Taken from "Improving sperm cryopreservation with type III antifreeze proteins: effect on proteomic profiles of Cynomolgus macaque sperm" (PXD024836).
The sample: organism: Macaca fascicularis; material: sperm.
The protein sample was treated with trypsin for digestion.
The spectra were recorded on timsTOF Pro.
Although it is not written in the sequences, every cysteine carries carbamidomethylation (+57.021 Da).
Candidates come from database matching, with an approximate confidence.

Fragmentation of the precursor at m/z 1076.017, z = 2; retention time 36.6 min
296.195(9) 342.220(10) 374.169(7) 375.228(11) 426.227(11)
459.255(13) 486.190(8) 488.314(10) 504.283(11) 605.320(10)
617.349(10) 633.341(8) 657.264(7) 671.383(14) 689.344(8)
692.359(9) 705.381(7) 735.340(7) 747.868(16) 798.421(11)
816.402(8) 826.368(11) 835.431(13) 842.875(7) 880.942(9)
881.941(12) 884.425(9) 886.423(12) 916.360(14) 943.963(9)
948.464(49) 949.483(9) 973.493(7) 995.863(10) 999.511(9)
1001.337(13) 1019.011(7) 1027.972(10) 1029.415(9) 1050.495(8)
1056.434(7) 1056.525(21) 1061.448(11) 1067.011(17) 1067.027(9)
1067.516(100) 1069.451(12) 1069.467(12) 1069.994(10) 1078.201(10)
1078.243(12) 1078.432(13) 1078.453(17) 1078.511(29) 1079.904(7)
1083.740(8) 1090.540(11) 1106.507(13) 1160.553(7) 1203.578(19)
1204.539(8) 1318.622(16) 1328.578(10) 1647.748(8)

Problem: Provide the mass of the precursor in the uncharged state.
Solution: It comes to 2150.019 Da, via (m/z − 1.00728) × 2.

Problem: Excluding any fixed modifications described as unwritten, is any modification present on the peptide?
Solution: Yes, this peptide carries deamidation on N10.

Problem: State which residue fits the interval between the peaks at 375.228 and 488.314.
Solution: The spacing comes out at 113.086. That corresponds to leucine or isoleucine (L/I), residue mass 113.084.

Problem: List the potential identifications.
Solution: QYVLTTQNPN[Deamidated]GTESEITVR
Confidence: 90%

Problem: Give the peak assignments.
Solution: 374.169 = b3-NH3, 375.228 = y3, 488.314 = y4, 504.283 = b4, 605.320 = b5, 617.349 = y5, 689.344 = b6-NH3, 816.402 = y7-NH3, 880.942 = y16^2, 948.464 = b8, 973.493 = y9-H2O, 1067.027 = parent-H2O^2, 1067.516 = parent-NH3^2, 1106.507 = y10, 1160.553 = b10, 1203.578 = y11, 1318.622 = b12, 1647.748 = y15

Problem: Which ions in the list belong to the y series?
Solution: y3, y4, y5, y10, y11, y15 and y16.

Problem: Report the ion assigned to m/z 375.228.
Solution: The ion at m/z 375.228 is y3, corresponding to the last 3 residues (TVR), charge 1+.

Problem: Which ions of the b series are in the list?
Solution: b4, b5, b8, b10 and b12.

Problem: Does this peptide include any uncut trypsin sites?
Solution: The peptide contains none.